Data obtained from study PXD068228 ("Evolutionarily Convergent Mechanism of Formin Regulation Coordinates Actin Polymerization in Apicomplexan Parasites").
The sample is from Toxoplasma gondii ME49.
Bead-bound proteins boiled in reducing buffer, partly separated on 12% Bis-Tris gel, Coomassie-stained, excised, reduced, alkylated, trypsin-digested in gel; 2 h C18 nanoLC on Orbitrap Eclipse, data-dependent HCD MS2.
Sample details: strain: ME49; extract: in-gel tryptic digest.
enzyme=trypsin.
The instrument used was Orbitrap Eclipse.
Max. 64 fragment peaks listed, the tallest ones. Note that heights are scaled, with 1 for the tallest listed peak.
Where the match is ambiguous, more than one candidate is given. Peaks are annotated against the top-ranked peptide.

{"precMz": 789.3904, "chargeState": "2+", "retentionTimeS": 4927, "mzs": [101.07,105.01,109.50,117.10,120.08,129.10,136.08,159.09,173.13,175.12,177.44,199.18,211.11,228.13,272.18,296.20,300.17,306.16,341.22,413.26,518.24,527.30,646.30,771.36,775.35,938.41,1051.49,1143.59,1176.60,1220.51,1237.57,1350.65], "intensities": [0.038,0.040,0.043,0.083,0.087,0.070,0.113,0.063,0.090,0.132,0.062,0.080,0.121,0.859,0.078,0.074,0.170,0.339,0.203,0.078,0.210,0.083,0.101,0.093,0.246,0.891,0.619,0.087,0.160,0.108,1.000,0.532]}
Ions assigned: y1 175.12; y2 306.16; y4 518.24; y5 646.30; y6 775.35; y7 938.41; y8 1051.49; y9 1237.57; y10 1350.65; b2 228.13; b3 341.22; b4 527.30; b2-17 211.11; internal-IW-28 272.18; internal-IW 300.17; immonium Q 101.07; immonium Y 136.08; immonium W 159.09
Peptide call: VQIWLYEQPDMR
ID confidence: 99%
Mods: none
Calculated mass: 1576.7708 Da
Matched intensity: 83%
Bond coverage: 9 of 11
Residues whose order the peaks leave open: V1-Q2, P9-D10